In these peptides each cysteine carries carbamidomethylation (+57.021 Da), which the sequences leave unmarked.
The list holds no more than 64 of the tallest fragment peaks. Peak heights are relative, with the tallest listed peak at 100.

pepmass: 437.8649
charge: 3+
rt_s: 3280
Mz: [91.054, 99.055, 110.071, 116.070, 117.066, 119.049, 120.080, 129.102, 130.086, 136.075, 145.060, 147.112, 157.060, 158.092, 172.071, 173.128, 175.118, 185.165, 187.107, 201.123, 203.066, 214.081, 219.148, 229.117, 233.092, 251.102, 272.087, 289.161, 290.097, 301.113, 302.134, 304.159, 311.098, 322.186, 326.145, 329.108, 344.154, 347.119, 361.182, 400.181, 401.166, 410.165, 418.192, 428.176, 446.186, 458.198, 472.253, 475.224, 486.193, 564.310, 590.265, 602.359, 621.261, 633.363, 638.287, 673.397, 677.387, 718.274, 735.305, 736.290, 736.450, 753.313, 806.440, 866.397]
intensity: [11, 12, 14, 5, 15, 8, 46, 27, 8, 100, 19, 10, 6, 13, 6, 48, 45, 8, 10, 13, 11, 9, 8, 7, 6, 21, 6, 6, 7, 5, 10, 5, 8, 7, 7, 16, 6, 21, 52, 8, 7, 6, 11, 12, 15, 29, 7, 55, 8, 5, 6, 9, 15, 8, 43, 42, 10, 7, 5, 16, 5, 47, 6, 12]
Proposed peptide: GSSDVIDYNGER (confidence 99%)
PTMs: none; Calculated mass: 1310.5739 Da; Intensity explained: 60%; Cleavages seen: 9 of 11; From protein: Protein disulfide-isomerase (MEDL_49254, A0A8S3TYR7); Measured neutral mass: 1310.573 Da; Order not shown by the fragments: G1-S2, S3-D4
Assignments:
m/z 117.07: a2
m/z 136.08: imm Y
m/z 145.06: b2
m/z 158.09: y1-NH3
m/z 172.07: int(NG)
m/z 175.12: y1
m/z 201.12: int(ID-CO)
m/z 203.07: int(SD)
m/z 214.08: b3-H2O
m/z 229.12: int(ID)
m/z 272.09: int(SSD-H2O)
m/z 290.10: int(SSD)
m/z 301.11: int(NGE)
m/z 302.13: int(SDV)
m/z 304.16: y2
m/z 329.11: b4-H2O
m/z 344.15: y3-NH3
m/z 347.12: b4
m/z 361.18: y3
m/z 418.19: a5
m/z 428.18: b5-H2O
m/z 446.19: b5
m/z 458.20: y4-NH3
m/z 475.22: y4
m/z 621.26: y5-NH3
m/z 638.29: y5
m/z 735.31: y6-H2O
m/z 736.29: y6-NH3
m/z 753.31: y6
m/z 866.40: y7

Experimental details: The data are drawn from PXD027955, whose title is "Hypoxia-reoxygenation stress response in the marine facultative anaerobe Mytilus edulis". Sample species: Mytilus edulis. Recorded for this sample: material: digestive gland mitochondria; extract: phosphoprotein enrichment; treatment: hypoxia-reoxygenation (10 min anoxia, 15 min reoxygenation). The sample was digested using trypsin. Note that the instrument was Q Exactive.